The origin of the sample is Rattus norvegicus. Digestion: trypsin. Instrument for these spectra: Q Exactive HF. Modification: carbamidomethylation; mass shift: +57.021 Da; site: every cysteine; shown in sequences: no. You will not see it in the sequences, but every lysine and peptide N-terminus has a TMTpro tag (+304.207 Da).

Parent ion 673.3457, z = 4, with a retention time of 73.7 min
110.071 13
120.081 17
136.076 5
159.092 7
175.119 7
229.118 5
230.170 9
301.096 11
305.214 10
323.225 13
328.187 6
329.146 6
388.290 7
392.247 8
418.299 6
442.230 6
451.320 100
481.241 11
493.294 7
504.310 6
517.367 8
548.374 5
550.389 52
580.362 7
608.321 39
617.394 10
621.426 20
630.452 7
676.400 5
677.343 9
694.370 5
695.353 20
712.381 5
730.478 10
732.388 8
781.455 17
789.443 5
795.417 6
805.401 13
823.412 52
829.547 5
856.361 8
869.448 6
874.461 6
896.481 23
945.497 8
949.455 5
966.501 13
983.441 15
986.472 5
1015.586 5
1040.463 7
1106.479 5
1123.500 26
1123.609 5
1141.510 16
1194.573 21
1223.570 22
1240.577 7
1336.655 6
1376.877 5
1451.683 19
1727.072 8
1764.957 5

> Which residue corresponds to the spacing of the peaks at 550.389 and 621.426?
The distance between the peaks is 71.037, which fits the residue mass of alanine (A), 71.037.

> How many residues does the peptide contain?
19 residues in total.

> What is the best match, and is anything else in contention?
STDSQCGTVIDVNIDCAVK - 99%

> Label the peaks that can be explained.
451.320,y1+
550.389,y2+
823.412,b5+
608.321,b3+
1123.500,b8-H2O+
896.481,y5+
695.353,b4+
621.426,y3+
781.455,y4+
1141.510,b8+
983.441,b6+
805.401,b5-H2O+
305.214,intact tag
677.343,b4-H2O+
392.247,b1+
493.294,b2+
1240.577,b9+
1040.463,b7+
442.230,int. IDVN
795.417,a5+
329.146,int. DVN
328.187,int. VID
229.118,int. ID
1123.609,y7+

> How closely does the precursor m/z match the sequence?
Error in ppm: -0.4 (calculated m/z 673.3460).